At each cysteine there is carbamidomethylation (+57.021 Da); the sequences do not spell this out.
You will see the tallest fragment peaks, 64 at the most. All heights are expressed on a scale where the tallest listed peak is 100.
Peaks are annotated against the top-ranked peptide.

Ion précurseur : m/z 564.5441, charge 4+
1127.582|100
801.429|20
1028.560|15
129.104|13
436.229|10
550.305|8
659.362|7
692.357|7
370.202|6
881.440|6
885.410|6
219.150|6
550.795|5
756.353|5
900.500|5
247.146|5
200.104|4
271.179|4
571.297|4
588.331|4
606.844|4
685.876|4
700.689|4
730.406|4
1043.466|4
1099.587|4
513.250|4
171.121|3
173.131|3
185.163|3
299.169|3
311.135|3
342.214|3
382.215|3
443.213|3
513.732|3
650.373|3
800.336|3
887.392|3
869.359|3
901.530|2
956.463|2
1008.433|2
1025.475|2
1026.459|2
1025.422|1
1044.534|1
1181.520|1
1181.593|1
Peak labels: 588.331 is y_4, 659.362 is y_5 +A, 730.406 is y_6 +A, 801.429 is y_7 +A, 900.500 is y_8 +V, 1028.560 is y_10 +GA, 1099.587 is y_11 +A, 550.305 is y_11++, 606.844 is y_12++ +I, 650.373 is y_13++ +S, 685.876 is y_14++ +A, 756.353 is b_7, 885.410 is b_8 +E, 443.213 is b_8++, 1043.466 is b_10 +AS, 271.179 is y_2-NH3, 571.297 is y_4-NH3, 1025.475 is b_10-H2O, 1026.459 is b_10-NH3, 513.732 is b_10-NH3++, 129.104 is a_2, 200.104 is int AGA, 299.169 is int AGAV
Leading candidate: GVDNKNQEASIAGAVAAAHYIR, confident, 99%
Molecular formula: C96H155N31O32; Monoisotopic mass: 2254.1454 Da; Matched intensity: 41%; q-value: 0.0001; Measured neutral mass: 2254.147 Da

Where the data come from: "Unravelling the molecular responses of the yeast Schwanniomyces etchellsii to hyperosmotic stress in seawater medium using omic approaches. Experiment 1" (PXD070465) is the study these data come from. Sample details: organism: Schwanniomyces etchellsii; strain: CECT 11406; material: yeast cells. Peptides were produced with trypsin as the protease. Instrument: TripleTOF 6600+.